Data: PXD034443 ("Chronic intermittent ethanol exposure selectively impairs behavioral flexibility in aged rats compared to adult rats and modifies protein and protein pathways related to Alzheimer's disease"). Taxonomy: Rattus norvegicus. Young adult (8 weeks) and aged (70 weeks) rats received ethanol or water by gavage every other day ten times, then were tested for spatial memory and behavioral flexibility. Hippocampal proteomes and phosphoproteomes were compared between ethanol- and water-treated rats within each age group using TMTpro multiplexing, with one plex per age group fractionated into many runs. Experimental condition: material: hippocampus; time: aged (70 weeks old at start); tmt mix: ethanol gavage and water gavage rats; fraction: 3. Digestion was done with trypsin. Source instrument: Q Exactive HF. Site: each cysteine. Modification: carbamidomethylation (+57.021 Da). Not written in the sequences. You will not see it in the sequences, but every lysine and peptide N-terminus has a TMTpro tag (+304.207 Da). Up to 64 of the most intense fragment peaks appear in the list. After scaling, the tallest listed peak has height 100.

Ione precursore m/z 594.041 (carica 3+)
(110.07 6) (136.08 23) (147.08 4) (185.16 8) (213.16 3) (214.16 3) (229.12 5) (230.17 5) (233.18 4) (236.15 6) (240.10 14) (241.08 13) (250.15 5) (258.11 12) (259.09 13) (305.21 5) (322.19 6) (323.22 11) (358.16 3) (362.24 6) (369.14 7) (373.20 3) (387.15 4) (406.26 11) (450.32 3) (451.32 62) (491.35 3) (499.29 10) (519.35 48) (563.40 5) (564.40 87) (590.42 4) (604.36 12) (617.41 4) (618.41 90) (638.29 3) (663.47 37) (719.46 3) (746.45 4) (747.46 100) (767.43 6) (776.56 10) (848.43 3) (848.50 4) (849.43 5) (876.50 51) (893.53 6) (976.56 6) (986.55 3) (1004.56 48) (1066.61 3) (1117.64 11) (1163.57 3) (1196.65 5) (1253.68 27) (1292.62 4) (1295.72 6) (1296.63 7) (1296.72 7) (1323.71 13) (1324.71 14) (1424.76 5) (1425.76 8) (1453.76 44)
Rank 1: TIVEEQLVLK
How sure: 99%
Runners-up: none
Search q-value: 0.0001; Measured neutral mass: 1779.101 Da; Stretches of unproven order: none
Assignments:
- b4, 747.46
- b3, 618.41
- y2, 564.40
- y1, 451.32
- b5, 876.50
- b2, 519.35
- b6, 1004.56
- y3, 663.47
- int EQ-18, 240.10
- int EE, 259.09
- int EE-18, 241.08
- int EQ, 258.11
- b1, 406.26
- b7, 1117.64
- y4, 776.56
- int IV-28, 185.16
- int EEQ-18, 369.14
- a6, 976.56
- int VE, 229.12
- whole tag, 305.21
- int EEQ, 387.15
- a5, 848.50
- a3, 590.42
- a4, 719.46
- int IV, 213.16
- b6-18, 986.55
- int VEE, 358.16
- a2, 491.35